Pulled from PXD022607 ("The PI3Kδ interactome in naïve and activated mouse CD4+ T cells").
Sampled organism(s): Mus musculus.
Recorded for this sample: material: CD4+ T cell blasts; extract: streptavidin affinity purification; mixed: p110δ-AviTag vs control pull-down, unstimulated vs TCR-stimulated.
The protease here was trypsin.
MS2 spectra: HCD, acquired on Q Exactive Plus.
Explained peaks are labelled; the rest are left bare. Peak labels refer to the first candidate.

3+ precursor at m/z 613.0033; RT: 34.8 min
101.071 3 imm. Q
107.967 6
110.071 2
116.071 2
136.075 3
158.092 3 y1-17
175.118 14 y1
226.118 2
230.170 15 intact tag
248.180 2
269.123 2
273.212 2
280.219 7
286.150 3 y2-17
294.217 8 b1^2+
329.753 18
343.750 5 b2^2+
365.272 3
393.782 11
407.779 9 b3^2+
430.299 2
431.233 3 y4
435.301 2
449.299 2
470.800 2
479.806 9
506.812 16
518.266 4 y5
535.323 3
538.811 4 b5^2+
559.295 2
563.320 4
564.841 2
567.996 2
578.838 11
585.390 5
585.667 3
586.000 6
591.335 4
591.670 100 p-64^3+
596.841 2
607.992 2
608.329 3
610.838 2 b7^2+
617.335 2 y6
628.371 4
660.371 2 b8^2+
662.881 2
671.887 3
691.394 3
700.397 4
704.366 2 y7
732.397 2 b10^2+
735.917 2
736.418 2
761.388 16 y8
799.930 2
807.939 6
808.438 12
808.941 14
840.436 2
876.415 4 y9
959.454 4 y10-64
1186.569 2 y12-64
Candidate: [+229.1629]-K[+229.1629]VQM[+15.9949]DGSVSGAQR
Estimated probability: 99%
Mods: a TMT 6/10/11-plex tag on the N-terminus, a TMT 6/10/11-plex tag on K1 and oxidation on M4
Formula: C70[13C]8H135N21[15N]2O25S
Matched intensity: 51%
Backbone bonds with an ion: 11 of 12
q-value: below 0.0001
Source protein: Liprin-alpha 1 (Ppfia1, B8QI33)
Residues: 1244-1256
Residues the ladder does not order: A11-Q12